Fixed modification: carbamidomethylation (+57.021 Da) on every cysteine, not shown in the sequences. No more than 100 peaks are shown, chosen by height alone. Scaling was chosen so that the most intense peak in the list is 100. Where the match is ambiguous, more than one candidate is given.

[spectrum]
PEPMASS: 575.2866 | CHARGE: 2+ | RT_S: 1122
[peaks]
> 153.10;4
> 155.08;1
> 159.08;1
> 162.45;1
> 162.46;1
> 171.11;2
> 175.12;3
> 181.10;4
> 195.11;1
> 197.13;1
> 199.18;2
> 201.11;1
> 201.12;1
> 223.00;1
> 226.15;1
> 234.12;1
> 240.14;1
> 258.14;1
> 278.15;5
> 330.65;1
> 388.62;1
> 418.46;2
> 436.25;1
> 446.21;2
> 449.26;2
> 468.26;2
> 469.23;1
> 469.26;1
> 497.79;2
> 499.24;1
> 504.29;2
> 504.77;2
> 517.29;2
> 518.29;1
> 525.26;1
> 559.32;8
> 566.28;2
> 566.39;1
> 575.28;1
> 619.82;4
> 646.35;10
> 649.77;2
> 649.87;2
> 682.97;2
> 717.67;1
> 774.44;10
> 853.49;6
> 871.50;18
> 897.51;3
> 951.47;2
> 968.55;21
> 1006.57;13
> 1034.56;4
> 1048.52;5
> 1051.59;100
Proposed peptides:
1) T(+79.97)PPKSPSSLR - 99%
PTMs: phosphorylation on T1 | Elemental formula: C46H81N14O18P | Monoisotopic mass: 1148.5591 Da | Precursor error: -0.4 ppm | Share of listed intensity explained: 33% | Residues whose order the peaks leave open: P6-L9
Explained peaks:
m/z 175.12: y1
m/z 181.10: b2-H3PO4
m/z 278.15: b3-H3PO4
m/z 436.25: y8^2
m/z 559.32: y5
m/z 566.28: prec-H2O^2
m/z 646.35: y6
m/z 774.44: y7
m/z 853.49: y8-H2O
m/z 871.50: y8
m/z 968.55: y9

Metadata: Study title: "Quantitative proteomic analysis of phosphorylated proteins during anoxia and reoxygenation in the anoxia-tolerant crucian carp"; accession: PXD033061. This one is from Carassius carassius. The sample: material: brain; extract: phosphopeptides (TiO2 enrichment). The protease used was trypsin. The measurements were made on Q Exactive.